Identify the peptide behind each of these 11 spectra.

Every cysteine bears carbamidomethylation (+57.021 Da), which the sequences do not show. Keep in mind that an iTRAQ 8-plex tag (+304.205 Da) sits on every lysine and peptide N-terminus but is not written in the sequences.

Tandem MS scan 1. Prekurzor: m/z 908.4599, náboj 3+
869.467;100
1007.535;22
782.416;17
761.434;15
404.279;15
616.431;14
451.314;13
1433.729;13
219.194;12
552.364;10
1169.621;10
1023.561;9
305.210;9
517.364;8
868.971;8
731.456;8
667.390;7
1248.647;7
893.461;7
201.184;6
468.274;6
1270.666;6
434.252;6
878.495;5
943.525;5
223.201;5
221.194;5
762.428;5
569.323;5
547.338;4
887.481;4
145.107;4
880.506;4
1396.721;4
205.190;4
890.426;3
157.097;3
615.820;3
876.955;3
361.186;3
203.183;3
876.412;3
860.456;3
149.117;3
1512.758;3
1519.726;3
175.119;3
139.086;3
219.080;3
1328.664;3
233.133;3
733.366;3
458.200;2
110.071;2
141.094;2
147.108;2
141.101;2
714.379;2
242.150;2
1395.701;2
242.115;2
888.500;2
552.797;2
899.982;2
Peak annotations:
- b6, 1007.535
- y4, 782.416
- b1, 404.279
- b3, 616.431
- y1, 451.314
- y2, 552.364
- y6, 1023.561
- intact tag, 305.210
- b2, 517.364
- b4, 731.456
- y3, 667.390
- b9, 1248.647
- b5, 878.495
- y9, 1328.664
- b10, 1395.701
- PSG internal, 242.115
Interpretation: VLVDM[+15.9949]EPSGFSAM[+15.9949]LQDDTK
Estimated confidence: 0.99
Next best: none
Bonds covered: 13 of 18 | From protein: Cullin N-terminal domain-containing protein (PTTT1_LOCUS8672, A0A8J9S0C6) | Protein positions: 89-107 | Observed mass: 2722.358 Da

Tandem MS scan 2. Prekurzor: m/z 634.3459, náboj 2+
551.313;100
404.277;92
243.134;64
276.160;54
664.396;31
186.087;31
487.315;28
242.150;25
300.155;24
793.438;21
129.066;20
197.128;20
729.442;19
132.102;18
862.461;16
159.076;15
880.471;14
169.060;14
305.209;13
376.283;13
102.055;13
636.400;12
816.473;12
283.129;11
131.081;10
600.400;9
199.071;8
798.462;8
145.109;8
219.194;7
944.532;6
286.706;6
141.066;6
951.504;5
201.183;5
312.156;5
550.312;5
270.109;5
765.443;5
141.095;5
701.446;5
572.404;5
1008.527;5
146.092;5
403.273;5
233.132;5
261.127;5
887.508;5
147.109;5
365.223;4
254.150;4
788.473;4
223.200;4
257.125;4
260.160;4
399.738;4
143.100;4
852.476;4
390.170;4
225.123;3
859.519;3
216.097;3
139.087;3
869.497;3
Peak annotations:
- b2, 551.313
- b1, 404.277
- y2-NH3, 243.134
- b3, 664.396
- GQ internal, 186.087
- b2-CH4SO, 487.315
- y2-H2O, 242.150
- y3-NH3, 300.155
- b4, 793.438
- AG internal, 129.066
- b4-CH4SO, 729.442
- y1, 132.102
- b5-H2O, 862.461
- SA internal, 159.076
- b5, 880.471
- intact tag, 305.209
- a1, 376.283
- immonium E, 102.055
- a3, 636.400
- b5-CH4SO, 816.473
- SA-CO internal, 131.081
- b3-CH4SO, 600.400
- b7-CH4SO, 944.532
- SA-H2O internal, 141.066
- b6, 951.504
- a4, 765.443
- b7, 1008.527
- M[+15.9949]I-CO internal, 233.132
- M[+15.9949]I internal, 261.127
- b6-CH4SO, 887.508
- AGQ internal, 257.125
- y2, 260.160
- a5, 852.476
- M[+15.9949]IE internal, 390.170
- SAG internal, 216.097
Interpretation: VM[+15.9949]IESAGQL
Estimated confidence: 0.99
Next best: none
Bonds covered: 8 of 8 | From protein: Peptidyl-prolyl cis-trans isomerase (PHATRDRAFT_43152, B7FQT3) | Protein positions: 156-164 | Observed mass: 1266.677 Da

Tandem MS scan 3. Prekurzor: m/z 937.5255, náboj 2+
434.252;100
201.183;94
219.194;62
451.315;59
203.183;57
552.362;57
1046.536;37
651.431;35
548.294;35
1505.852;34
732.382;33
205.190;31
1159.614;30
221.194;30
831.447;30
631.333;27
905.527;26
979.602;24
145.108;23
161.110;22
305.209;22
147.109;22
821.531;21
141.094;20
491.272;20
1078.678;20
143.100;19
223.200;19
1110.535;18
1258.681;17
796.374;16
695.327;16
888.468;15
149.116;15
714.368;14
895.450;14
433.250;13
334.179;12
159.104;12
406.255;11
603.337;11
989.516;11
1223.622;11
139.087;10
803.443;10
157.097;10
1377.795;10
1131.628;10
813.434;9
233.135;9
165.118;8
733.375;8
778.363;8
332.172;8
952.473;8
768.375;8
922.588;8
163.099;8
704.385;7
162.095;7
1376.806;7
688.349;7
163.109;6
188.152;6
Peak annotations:
- b1, 434.252
- y1, 451.315
- y2, 552.362
- b9-CH4SO, 1046.536
- y3, 651.431
- b3, 548.294
- b5-CH4SO, 732.382
- b10-CH4SO, 1159.614
- b6-CH4SO, 831.447
- b4-CH4SO, 631.333
- p-CH4SO 2+, 905.527
- y7, 979.602
- intact tag, 305.209
- y5, 821.531
- b2, 491.272
- y8, 1078.678
- b9, 1110.535
- b11-CH4SO, 1258.681
- b5, 796.374
- b4, 695.327
- b7-CH4SO, 888.468
- b6, 895.450
- a1, 406.255
- b8-CH4SO, 989.516
- b10, 1223.622
- b5-H2O, 778.363
- b7, 952.473
- y6, 922.588
Interpretation: EGGM[+15.9949]TVGTGIVTK
Estimated confidence: 0.99
Next best: none
Bonds covered: 12 of 12 | From protein: Elongation factor Tu, chloroplastic (TufA, B7GA11) | Protein positions: 411-423 | Observed mass: 1873.036 Da

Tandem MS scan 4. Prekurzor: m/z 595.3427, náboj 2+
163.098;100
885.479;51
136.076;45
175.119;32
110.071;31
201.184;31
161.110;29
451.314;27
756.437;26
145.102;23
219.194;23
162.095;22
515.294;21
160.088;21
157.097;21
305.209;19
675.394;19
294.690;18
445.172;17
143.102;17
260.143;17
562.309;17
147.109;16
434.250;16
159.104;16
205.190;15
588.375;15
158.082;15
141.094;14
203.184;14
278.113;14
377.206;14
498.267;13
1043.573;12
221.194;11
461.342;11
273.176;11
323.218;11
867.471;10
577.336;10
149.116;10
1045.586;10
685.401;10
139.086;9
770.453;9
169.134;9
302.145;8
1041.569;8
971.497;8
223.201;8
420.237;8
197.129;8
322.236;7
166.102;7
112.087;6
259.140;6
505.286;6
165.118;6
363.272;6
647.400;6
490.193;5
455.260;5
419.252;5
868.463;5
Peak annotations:
- y1, 175.119
- y8, 756.437
- y5, 515.294
- intact tag, 305.209
- b4, 675.394
- b3, 562.309
- b1, 434.250
- y5-NH3, 498.267
- y7, 685.401
- y3-NH3, 302.145
- immonium R-NH3, 112.087
- b2, 505.286
- a4, 647.400
Interpretation: EAGLPVSGR
Estimated confidence: 0.99
Next best: none
Bonds covered: 5 of 8 | Observed mass: 1188.671 Da

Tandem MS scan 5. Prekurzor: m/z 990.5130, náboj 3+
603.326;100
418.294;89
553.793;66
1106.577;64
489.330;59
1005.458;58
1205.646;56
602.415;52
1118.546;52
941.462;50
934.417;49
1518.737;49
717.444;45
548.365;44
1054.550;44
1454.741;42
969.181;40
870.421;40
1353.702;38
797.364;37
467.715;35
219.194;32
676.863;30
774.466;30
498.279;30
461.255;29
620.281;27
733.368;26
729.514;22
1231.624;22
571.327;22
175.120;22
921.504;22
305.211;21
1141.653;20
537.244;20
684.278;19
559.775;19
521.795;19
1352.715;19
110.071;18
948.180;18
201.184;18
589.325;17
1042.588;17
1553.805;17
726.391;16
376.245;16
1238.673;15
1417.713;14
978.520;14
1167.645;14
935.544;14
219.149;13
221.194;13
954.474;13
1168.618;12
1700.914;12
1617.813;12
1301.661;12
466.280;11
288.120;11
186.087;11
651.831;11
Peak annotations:
- b1, 418.294
- b8, 1106.577
- b2, 489.330
- y8, 1005.458
- b9, 1205.646
- b3, 602.415
- y9, 1118.546
- y8-CH4SO, 941.462
- y7, 934.417
- y13, 1518.737
- b4, 717.444
- y9-CH4SO, 1054.550
- y13-CH4SO, 1454.741
- p-CH4SO 3+, 969.181
- y7-CH4SO, 870.421
- y6, 797.364
- y7 2+, 467.715
- b5, 774.466
- y5-CH4SO, 620.281
- y6-CH4SO, 733.368
- y10, 1231.624
- y1, 175.120
- b6, 921.504
- intact tag, 305.211
- b9-CH4SO, 1141.653
- y4, 537.244
- y5, 684.278
- y9 2+, 559.775
- b10, 1352.715
- immonium H, 110.071
- b8-CH4SO, 1042.588
- y14-CH4SO, 1553.805
- y11-CH4SO, 1238.673
- b7, 978.520
- y14, 1617.813
- TDA internal, 288.120
- GQ internal, 186.087
- y11 2+, 651.831
Interpretation: LAIDGM[+15.9949]GQVFVTDAILAHLM[+15.9949]TCTR
Estimated confidence: 0.99
Next best: none
Bonds covered: 20 of 23 | From protein: Eukaryotic translation initiation factor 3 subunit D (PTTT1_LOCUS9640, A0A8J9S1W0) | Protein positions: 83-106 | Observed mass: 2968.517 Da

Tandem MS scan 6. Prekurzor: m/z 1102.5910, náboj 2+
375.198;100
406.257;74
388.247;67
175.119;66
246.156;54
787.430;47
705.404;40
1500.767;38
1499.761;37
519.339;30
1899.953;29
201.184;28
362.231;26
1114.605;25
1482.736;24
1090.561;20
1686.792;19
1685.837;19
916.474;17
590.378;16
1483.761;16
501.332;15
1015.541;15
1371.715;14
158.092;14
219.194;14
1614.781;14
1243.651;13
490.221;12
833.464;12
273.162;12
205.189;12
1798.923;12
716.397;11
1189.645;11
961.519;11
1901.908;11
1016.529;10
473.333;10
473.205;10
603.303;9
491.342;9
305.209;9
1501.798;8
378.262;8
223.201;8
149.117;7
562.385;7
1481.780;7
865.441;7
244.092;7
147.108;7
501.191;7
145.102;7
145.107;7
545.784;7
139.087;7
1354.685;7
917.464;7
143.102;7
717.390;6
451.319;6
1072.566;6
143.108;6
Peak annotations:
- y3, 375.198
- b1, 406.257
- y1, 175.119
- y2, 246.156
- y7, 787.430
- b4, 705.404
- y13 M+1, 1500.767
- y13, 1499.761
- b2, 519.339
- y10, 1114.605
- y13-NH3, 1482.736
- b7, 1090.561
- y15, 1685.837
- y8, 916.474
- b3, 590.378
- b2-H2O, 501.332
- y9, 1015.541
- y12, 1371.715
- y1-NH3, 158.092
- y14, 1614.781
- y11, 1243.651
- y4, 490.221
- b5, 833.464
- y16, 1798.923
- y6, 716.397
- b8, 1189.645
- b6, 961.519
- y4-NH3, 473.205
- y5, 603.303
- a2, 491.342
- intact tag, 305.209
- a1, 378.262
- a3, 562.385
- y13-H2O, 1481.780
- DQ internal, 244.092
- DQQE internal, 501.191
- y12-NH3, 1354.685
- b7-H2O, 1072.566
Interpretation: TIADQQEVVEALLDEAR
Estimated confidence: 0.99
Next best: none
Bonds covered: 16 of 16 | From protein: Uncharacterized protein (PHATRDRAFT_47852, B7G550) | Protein positions: 231-247 | Observed mass: 2203.167 Da

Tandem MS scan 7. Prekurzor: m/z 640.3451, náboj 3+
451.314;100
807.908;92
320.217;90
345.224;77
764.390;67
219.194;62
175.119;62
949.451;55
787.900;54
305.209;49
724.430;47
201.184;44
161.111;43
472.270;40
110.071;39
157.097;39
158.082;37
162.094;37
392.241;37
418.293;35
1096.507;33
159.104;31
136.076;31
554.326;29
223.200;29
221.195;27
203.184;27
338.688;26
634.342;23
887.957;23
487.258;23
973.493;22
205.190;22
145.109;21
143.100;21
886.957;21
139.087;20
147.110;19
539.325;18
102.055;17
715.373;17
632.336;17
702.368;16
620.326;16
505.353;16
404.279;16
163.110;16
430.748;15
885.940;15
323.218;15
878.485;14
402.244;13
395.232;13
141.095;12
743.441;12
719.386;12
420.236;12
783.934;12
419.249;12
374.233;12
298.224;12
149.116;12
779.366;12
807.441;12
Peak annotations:
- y3, 345.224
- y14 2+, 764.390
- y1, 175.119
- b12 2+, 787.900
- b1, 392.241
- p-H2O 3+, 634.342
- y8 2+, 487.258
- y8, 973.493
- immonium E, 102.055
- y6, 702.368
Interpretation: SPASLADRDIEDLGR
Estimated confidence: 0.90
Next best: none
Bonds covered: 5 of 14 | From protein: Oxidation resistance protein 1 (PTTT1_LOCUS22767, A0A8J9S6W2) | Protein positions: 10-24 | Observed mass: 1918.013 Da

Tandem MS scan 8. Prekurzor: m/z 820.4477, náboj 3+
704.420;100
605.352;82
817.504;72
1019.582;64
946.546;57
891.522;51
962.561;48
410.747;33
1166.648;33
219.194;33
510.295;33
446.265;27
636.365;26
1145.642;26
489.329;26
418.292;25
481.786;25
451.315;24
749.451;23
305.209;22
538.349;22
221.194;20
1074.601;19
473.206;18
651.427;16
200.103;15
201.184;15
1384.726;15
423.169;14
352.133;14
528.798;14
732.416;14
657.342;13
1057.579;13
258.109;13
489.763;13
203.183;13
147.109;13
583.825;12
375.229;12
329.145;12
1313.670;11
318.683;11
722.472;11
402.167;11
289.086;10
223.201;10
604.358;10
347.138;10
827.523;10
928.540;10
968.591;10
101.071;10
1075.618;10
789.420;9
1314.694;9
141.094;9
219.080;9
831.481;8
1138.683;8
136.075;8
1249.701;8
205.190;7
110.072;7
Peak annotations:
- y4-NH3, 704.420
- y3-NH3, 605.352
- y5-NH3, 817.504
- b8, 1019.582
- y6-NH3, 946.546
- b6, 891.522
- b7, 962.561
- b9, 1166.648
- b3, 636.365
- y8-NH3, 1145.642
- b2, 489.329
- b1, 418.292
- y1, 451.315
- b4, 749.451
- intact tag, 305.209
- y7-NH3, 1074.601
- AQ internal, 200.103
- QE internal, 258.109
- AQE internal, 329.145
- b6-CH4SO, 827.523
- immonium Q, 101.071
- AM[+15.9949] internal, 219.080
Interpretation: LAM[+15.9949]LAAAGFMAQELVNGK
Estimated confidence: 0.90
Next best: none
Bonds covered: 9 of 17 | From protein: Uncharacterized protein (PTTT1_LOCUS39300, A0A8J9SEX7) | Protein positions: 152-169 | Observed mass: 2458.321 Da

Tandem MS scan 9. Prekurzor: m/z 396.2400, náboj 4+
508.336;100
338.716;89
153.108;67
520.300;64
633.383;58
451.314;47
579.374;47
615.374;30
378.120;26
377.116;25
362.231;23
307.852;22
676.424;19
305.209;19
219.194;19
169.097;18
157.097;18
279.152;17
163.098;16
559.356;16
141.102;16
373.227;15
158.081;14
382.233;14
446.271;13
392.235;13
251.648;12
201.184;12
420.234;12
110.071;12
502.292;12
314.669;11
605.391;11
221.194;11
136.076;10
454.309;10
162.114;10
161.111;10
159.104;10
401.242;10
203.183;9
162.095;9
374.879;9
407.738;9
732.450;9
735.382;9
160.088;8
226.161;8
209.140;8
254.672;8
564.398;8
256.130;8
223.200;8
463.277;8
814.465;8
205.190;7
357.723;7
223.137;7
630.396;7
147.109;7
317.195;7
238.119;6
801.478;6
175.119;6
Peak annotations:
- y2, 508.336
- y4 2+, 338.716
- b3, 520.300
- b4, 633.383
- y1, 451.314
- y3, 579.374
- b4-H2O, 615.374
- b1, 362.231
- y4, 676.424
- intact tag, 305.209
- PA internal, 169.097
- PA-CO internal, 141.102
- y5-H2O 2+, 373.227
- y5 2+, 382.233
- b3-H2O, 502.292
- a4, 605.391
- b5, 732.450
- y1 2+, 226.161
- y2 2+, 254.672
- b2, 463.277
- b6-H2O, 801.478
Interpretation: GTGLVSSPAGK
Estimated confidence: 0.99
Next best: none
Bonds covered: 10 of 10 | From protein: Small ribosomal subunit protein uS5 (PTTT1_LOCUS50395, A0A8J9TYP1) | Protein positions: 186-196 | Observed mass: 1580.931 Da

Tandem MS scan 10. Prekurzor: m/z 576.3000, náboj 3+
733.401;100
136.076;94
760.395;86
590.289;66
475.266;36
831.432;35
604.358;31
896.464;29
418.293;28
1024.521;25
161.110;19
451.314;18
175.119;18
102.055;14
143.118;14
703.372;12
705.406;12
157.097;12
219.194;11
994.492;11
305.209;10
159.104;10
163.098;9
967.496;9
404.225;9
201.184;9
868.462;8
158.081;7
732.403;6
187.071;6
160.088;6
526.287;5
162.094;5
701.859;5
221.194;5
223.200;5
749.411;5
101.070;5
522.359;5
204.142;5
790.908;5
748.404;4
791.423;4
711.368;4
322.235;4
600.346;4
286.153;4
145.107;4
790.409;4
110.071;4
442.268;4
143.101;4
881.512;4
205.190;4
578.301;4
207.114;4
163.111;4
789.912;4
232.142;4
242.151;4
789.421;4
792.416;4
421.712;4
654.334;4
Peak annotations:
- b4, 733.401
- immonium Y, 136.076
- y7, 760.395
- y5, 590.289
- y4, 475.266
- y8, 831.432
- b3, 604.358
- b5, 896.464
- b1, 418.293
- b7, 1024.521
- y1, 175.119
- immonium E, 102.055
- y6, 703.372
- a4, 705.406
- y9, 994.492
- b6, 967.496
- y3, 404.225
- GE internal, 187.071
- immonium Q, 101.070
- y2-NH3, 286.153
- AGI internal, 242.151
Interpretation: LGEEYAGIDATQR
Estimated confidence: 0.99
Next best: none
Bonds covered: 10 of 12 | From protein: Roadblock/LAMTOR2 domain-containing protein (PTTT1_LOCUS9016, A0A8J9SQD1) | Protein positions: 71-83 | Observed mass: 1725.878 Da

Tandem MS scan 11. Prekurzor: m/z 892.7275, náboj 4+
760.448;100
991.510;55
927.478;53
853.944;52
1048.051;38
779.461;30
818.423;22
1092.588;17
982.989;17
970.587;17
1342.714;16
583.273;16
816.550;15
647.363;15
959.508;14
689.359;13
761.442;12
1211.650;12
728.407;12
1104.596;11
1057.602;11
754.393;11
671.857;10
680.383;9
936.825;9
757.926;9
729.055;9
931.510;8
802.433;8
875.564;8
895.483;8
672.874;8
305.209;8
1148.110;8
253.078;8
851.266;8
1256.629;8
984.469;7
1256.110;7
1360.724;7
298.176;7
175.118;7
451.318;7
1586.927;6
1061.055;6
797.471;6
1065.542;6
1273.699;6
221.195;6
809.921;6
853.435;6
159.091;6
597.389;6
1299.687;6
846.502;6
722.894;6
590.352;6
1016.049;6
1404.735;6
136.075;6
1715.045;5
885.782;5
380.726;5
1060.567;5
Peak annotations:
- b5, 760.448
- y14 2+, 991.510
- y13 2+, 927.478
- y12 2+, 853.944
- y15 2+, 1048.051
- y11 2+, 818.423
- y14-NH3 2+, 982.989
- b7, 970.587
- b11-H2O, 1342.714
- b4, 647.363
- y14-CH4SO 2+, 959.508
- y16 2+, 1104.596
- b8, 1057.602
- y10 2+, 754.393
- y22 3+, 936.825
- y13-CH4SO 2+, 895.483
- y9 2+, 672.874
- y17 2+, 1148.110
- b11, 1360.724
- PLS internal, 298.176
- y1, 175.118
- b10, 1273.699
- y11-NH3 2+, 809.921
- y20 2+, 1299.687
- b3, 590.352
- y15-CH4SO 2+, 1016.049
- y22 2+, 1404.735
- immonium Y, 136.075
Interpretation: DGIGIPLSSESLLQFAQYDAIFSM[+15.9949]GKR
Estimated confidence: 0.99
Next best: none
Bonds covered: 15 of 26 | From protein: SOUL heme-binding protein (PHATRDRAFT_49656, B7GBC7) | Protein positions: 354-380 | Observed mass: 3566.881 Da

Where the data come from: Origin (species): Phaeodactylum tricornutum. The sample was digested using trypsin. Note that the instrument was LTQ Orbitrap Velos.